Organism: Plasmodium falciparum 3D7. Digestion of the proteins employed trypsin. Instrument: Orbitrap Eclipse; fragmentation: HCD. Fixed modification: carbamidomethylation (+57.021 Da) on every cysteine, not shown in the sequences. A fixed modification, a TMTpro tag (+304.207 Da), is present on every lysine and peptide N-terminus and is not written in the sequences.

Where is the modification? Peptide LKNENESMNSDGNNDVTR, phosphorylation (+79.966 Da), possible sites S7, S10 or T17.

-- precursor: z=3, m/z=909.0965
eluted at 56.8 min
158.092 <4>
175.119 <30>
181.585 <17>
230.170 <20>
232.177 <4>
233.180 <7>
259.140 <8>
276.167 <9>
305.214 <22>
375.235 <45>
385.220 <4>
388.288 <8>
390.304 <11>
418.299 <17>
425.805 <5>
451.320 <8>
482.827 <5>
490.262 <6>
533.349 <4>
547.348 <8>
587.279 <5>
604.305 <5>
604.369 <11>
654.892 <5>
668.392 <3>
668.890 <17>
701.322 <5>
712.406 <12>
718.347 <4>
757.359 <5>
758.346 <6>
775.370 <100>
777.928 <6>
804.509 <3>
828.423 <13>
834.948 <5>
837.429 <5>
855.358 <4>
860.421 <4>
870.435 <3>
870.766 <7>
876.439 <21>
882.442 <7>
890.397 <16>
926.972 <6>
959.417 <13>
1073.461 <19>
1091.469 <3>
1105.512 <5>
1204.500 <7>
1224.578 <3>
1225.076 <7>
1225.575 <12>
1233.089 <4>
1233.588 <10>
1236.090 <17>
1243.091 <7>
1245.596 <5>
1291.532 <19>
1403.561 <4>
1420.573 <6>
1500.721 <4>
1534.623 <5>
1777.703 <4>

The modified residue is S10: LKNENESMNS(ph)DGNNDVTR. Checked against b7++ at 712.406, b8++ at 777.928 and b9++ at 834.948: S10 fits, no fit for S7. It is S10, and not T17, that fits y3 at 375.235, y7 at 775.370 and y8 at 890.397.

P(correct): 99%
Ion assignments:
158.092  y1-NH3
175.119  y1
259.140  y2-NH3
276.167  y2
305.214  tag ion
375.235  y3
390.304  a1
418.299  b1
425.805  b2++
482.827  b3++
490.262  y4
547.348  b4++
587.279  y5-NH3
604.305  y5
604.369  b5++
668.890  b6++
701.322  y6-NH3
712.406  b7++
718.347  y6
757.359  y7-H2O
758.346  y7-NH3
775.370  y7
777.928  b8++
834.948  b9++
876.439  p-H3PO4+++
890.397  y8
926.972  b11-H3PO4++
959.417  y9-H3PO4
1073.461  y10-H3PO4
1105.512  y17-H3PO4++
1204.500  y11-H3PO4
1291.532  y12-H3PO4
1420.573  y13-H3PO4
1534.623  y14-H3PO4
1777.703  y16-H3PO4